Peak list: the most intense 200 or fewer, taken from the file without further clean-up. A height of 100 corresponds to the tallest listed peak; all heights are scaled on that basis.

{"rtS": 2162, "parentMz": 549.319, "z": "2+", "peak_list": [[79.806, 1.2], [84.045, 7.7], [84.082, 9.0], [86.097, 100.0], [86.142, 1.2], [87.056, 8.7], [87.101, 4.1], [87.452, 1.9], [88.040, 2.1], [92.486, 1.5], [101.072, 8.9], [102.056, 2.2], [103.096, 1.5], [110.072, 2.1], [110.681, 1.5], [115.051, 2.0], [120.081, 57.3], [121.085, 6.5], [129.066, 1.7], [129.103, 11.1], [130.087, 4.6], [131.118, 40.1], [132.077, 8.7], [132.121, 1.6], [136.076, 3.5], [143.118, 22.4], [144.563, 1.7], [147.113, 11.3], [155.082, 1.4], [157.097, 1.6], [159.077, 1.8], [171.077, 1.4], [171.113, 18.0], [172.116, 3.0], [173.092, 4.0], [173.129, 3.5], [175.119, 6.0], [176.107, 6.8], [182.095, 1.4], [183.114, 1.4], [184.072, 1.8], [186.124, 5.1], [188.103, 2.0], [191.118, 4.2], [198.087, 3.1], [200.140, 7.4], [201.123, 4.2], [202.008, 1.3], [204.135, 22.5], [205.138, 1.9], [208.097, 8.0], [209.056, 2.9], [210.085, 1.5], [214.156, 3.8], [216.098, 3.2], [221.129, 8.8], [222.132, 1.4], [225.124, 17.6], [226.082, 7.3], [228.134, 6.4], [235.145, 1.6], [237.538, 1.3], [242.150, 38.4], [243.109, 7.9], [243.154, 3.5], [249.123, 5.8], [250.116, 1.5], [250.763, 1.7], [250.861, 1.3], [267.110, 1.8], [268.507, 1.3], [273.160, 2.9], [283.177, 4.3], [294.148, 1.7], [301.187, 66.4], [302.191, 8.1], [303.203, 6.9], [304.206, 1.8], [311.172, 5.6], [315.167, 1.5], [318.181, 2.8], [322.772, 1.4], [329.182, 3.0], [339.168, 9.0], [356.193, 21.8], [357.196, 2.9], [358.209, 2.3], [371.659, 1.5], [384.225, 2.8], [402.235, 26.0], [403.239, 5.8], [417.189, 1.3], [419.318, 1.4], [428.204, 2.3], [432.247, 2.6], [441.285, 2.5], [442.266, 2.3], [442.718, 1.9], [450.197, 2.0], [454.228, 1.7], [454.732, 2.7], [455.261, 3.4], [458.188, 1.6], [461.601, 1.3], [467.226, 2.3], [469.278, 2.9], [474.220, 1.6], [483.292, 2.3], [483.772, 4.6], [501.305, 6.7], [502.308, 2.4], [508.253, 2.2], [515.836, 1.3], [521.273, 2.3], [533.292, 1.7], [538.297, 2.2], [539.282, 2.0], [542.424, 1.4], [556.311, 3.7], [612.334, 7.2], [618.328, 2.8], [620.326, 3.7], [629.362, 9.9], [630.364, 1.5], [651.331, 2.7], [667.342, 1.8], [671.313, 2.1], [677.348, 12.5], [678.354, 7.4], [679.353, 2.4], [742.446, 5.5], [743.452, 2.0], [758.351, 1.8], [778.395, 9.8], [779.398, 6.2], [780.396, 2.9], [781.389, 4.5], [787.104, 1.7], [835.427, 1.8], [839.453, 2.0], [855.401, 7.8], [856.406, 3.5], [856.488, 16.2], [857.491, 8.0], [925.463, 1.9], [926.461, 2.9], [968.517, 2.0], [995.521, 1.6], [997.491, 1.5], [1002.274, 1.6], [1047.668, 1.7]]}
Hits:
1. LQNLQVTPGK: 99%
Mods: none | Calculated mass: 1096.6241 Da | Share of listed intensity explained: 56% | Backbone bonds with an ion: 8 of 9 | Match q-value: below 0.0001
Assigned peaks: 84.05 is imm. Q-NH3, 84.08 is imm. K-NH3, 86.10 is imm. L/I, 87.06 is imm. N, 87.10 is imm. L/I iso1, 101.07 is imm. Q, 129.10 is y(1)-H2O, 130.09 is y(1)-NH3, 147.11 is y(1), 155.08 is PG internal, 173.13 is VT-CO internal, 183.11 is VT-H2O internal, 186.12 is y(2)-H2O, 200.14 is NL-CO internal, 201.12 is VT internal, 204.14 is y(2), 205.14 is y(2) iso1, 214.16 is a(2), 225.12 is b(2)-NH3, 228.13 is NL internal, 242.15 is b(2), 243.11 is QN internal, 243.15 is b(2) iso1, 283.18 is y(3)-H2O, 301.19 is y(3), 302.19 is y(3) iso1, 311.17 is QVT-H2O internal, 329.18 is QVT internal, 339.17 is b(3)-NH3, 356.19 is b(3), 357.20 is b(3) iso1, 384.23 is y(4)-H2O, 402.24 is y(4), 403.24 is y(4) iso1, 441.29 is a(4), 442.27 is LQVT internal, 455.26 is NLQV internal, 469.28 is b(4), 483.29 is y(5)-H2O, 483.77 is y(9)-H2O++, 501.31 is y(5), 502.31 is y(5) iso1, 612.33 is y(6)-NH3, 629.36 is y(6), 630.36 is y(6) iso1, 742.45 is y(7), 743.45 is y(7) iso1, 856.49 is y(8), 857.49 is y(8) iso1
Another precursor seems to contribute: VAFTGSTEVGK, 2+, precursor 548.29. Ions: 171.11 is b(2), 303.20 is y(3), 318.18 is b(3), 432.25 is y(4), 533.29 is y(5), 620.33 is y(6), 677.35 is y(7), 778.40 is y(8), 925.46 is y(9)

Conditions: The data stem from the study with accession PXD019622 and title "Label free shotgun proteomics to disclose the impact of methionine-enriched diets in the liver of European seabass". The sample was obtained from Dicentrarchus labrax. Liver protein extracted in urea/thiourea/CHAPS, 2-D cleanup, SP3 preparation, Trypsin/LysC digestion; nanoLC on 50 cm C18 EASY-Spray column coupled to Q Exactive, positive DDA top-10 HCD; TOP3 precursor-intensity label-free quantification. Experimental condition: material: liver; time: 85 days of feeding. Digestion protease: trypsin. MS/MS acquired on Q Exactive.